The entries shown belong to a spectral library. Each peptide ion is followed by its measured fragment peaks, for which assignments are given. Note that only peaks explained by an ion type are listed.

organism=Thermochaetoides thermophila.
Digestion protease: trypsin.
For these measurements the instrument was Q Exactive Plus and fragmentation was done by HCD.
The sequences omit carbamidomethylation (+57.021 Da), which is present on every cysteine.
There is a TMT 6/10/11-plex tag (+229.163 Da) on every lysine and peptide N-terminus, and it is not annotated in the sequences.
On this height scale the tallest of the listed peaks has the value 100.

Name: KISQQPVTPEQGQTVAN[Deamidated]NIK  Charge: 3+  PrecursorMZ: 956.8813
169.133/4.1 "int PV-CO"
186.086/3.8 "int QG"
197.128/7.0 "int PV"
199.106/4.4 "int TP"
227.101/8.7 "int PE"
230.169/13.9 "whole tag"
298.175/5.9 "int PVT"
314.144/4.3 "int QGQ"
328.149/3.7 "int TPE"
355.160/11.1 "int PEQ"
376.274/33.5 "y1"
458.303/15.3 "b4²⁺"
489.360/7.8 "y2"
522.333/100.0 "b5²⁺"
540.239/8.5 "int PEQGQ"
570.860/17.9 "b6²⁺"
587.427/9.6 "b1"
603.401/41.4 "y3"
620.393/79.0 "b7²⁺"
661.909/10.8 "b8-H2O²⁺"
662.406/10.9 "b8-NH3²⁺"
670.918/71.8 "b8²⁺"
700.510/9.3 "b2"
701.400/3.9 "y4-NH3"
718.426/29.2 "y4"
755.910/7.6 "y12-H2O²⁺"
756.398/7.8 "y12-NH3²⁺"
764.912/23.0 "y12²⁺"
783.965/13.0 "b10²⁺"
787.545/5.7 "b3"
789.465/73.9 "y5"
815.436/8.9 "y13²⁺"
847.992/6.2 "b11²⁺"
848.494/9.3 "b11²⁺ 13C"
876.503/6.0 "b12²⁺"
888.535/31.4 "y6"
904.482/3.7 "y15-H2O²⁺"
913.494/4.0 "y15²⁺"
915.601/18.7 "b4"
940.531/9.5 "b13²⁺"
951.212/8.0 "parent-NH3³⁺"
982.054/6.4 "b14-H2O²⁺"
989.581/31.0 "y7"
991.060/7.2 "b14²⁺"
1015.665/13.8 "a5"
1031.582/4.2 "b15-H2O²⁺"
1043.659/61.8 "b5"
1117.638/5.8 "y8"
1157.623/3.7 "y9-NH3"
1174.660/33.9 "y9"
1211.785/9.9 "a7"
1239.782/28.9 "b7"
1285.694/7.0 "y10-NH3"
1302.727/11.4 "y10"
1312.833/8.8 "a8"
1323.809/7.2 "b8-NH3"
1340.824/44.3 "b8"
1431.755/5.0 "y11"
1511.787/8.4 "y12-NH3"
1528.815/39.2 "y12"
1629.864/6.5 "y13"
Probability correct: 0.99

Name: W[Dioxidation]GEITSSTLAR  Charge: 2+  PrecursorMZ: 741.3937
112.086/3.1 "immonium R-NH3"
158.092/7.0 "y1-NH3"
159.091/2.8 "immonium W"
175.119/42.1 "y1"
229.129/9.6 "y2-NH3"
230.170/70.1 "whole tag"
246.155/4.3 "y2"
342.212/5.6 "y3-NH3"
359.240/2.6 "y3"
448.238/65.0 "b1"
505.259/5.4 "b2"
606.308/6.0 "a3"
634.301/26.3 "b3"
634.355/5.9 "y6"
718.377/2.7 "y7-NH3"
732.387/43.8 "parent-H2O²⁺"
735.397/13.6 "y7"
747.385/18.6 "b4"
831.457/3.8 "y8-NH3"
848.483/15.2 "y8"
917.456/2.6 "b6-H2O"
935.467/9.8 "b6"
977.524/8.3 "y9"
1004.483/7.6 "b7-H2O"
1016.537/4.7 "y10-H2O"
1022.497/7.4 "b7"
1034.546/100.0 "y10"
1095.551/3.0 "a8"
1105.532/15.4 "b8-H2O"
1123.544/14.3 "b8"
1208.628/3.0 "a9"
1218.616/3.6 "b9-H2O"
1236.636/5.5 "b9"
1237.636/6.1 "b9 13C"
1307.654/14.2 "b10"
Probability correct: 0.90